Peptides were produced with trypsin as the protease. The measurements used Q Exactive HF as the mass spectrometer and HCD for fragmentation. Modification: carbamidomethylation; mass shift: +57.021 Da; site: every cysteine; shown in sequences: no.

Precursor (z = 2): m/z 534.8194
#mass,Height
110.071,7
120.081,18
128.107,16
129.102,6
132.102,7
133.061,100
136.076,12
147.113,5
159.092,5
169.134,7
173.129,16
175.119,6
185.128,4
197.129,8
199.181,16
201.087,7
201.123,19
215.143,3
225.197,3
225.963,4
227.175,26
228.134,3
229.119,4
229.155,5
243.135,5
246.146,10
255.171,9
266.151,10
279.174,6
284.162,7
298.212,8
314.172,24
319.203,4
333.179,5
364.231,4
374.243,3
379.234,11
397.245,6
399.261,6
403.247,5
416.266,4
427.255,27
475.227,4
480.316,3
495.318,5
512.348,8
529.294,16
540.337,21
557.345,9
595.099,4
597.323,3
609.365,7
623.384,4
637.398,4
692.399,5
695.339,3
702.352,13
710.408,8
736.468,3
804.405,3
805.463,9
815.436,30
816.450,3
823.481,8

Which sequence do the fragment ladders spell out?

Precursor m/z 534.8194, charge 2+, neutral mass 1067.624 Da.

y ions in order from the C-terminus, measured from water plus a proton (19.018):
y1 133.061: +114.043 = N
y2 246.146: +113.085 = L/I
y3 333.179: +87.033 = S
y5 529.294: +196.115 = a gap that may be P + V (this step gives no order)
The gap from the last y ion to the whole peptide (MH+) is 539.34, which corresponds to an unresolved gap

b ladder as read from the N-terminus, with a proton (1.007) as the base:
b2 227.175: +226.168 = maybe L/I + L/I
b3 298.212: +71.037 = A
b4 427.255: +129.043 = E
b5 540.337: +113.082 = L/I
b6 637.398: +97.061 = P
b7 736.468: +99.070 = V
b8 823.481: +87.013 = S
MH+ minus water minus the last b ion: 227.14 = a gap that may be A + R, or L/I + N, or Q + V (this step gives no order)

Result: {226.168}AELPVSLN, incomplete where a mass is shown. Each L may be isoleucine.

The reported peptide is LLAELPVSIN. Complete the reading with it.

226.168: LL, 226.168 by calculation
Its calculated mass is 1067.623 Da, and the precursor gives 1067.624.

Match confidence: confident, 99%
Peaks accounted for: {"y1": 133.06, "a2": 199.18, "b2": 227.18, "y2-H2O": 228.13, "y2-NH3": 229.12, "y2": 246.15, "internal-PVS-H2O": 266.15, "internal-PVS": 284.16, "b3": 298.21, "internal-LAE": 314.17, "y3": 333.18, "internal-LPVS": 397.25, "a4": 399.26, "b4": 427.26, "a5": 512.35, "y5": 529.29, "b5": 540.34, "b6": 637.40, "b7": 736.47, "b8": 823.48}